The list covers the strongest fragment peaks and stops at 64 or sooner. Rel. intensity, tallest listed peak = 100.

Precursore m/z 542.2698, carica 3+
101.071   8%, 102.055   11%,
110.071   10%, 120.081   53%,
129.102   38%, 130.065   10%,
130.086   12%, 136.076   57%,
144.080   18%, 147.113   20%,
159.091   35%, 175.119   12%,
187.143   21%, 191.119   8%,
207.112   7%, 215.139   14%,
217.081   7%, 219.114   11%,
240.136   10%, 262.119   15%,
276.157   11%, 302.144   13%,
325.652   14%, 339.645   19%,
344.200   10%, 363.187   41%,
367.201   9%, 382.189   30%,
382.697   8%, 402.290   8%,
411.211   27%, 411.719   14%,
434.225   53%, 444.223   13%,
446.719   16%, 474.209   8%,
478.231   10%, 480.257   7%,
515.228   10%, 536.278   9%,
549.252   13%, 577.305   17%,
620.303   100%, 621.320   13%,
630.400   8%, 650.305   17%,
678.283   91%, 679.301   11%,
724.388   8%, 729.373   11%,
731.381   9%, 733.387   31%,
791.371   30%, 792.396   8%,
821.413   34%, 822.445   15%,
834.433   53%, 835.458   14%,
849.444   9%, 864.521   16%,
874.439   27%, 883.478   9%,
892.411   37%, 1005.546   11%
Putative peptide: YDRNEITIWASEK
Match probability: 99%
Calculated monoisotopic mass: 1623.7893 Da
Mass error: -1.1 ppm
Source protein: Lysophospholipase D GDPD3 (GDPD3, Q7L5L3)
Residues: 169-181
Order not shown by the fragments: D2-N4
Identified fragments:
102.055,imm. E
129.102,y1-H2O+
130.086,y1-NH3+
136.076,imm. Y
147.113,y1+
159.091,imm. W
187.143,internal IT-CO
215.139,internal IT
217.081,internal SE
276.157,y2+
302.144,y5-NH3++
339.645,b5++
363.187,y3+
367.201,y6++
434.225,y4+
446.719,b7++
549.252,b4+
620.303,y5+
678.283,b5+
731.381,y12++
733.387,y6+
791.371,b6+
834.433,y7+
892.411,b7+

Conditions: In terms of species, the sample is from Homo sapiens. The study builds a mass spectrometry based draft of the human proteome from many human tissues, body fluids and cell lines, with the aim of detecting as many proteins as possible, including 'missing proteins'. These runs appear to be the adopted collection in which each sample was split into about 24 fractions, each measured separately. Digestion of the proteins employed trypsin. Fragmentation | HCD.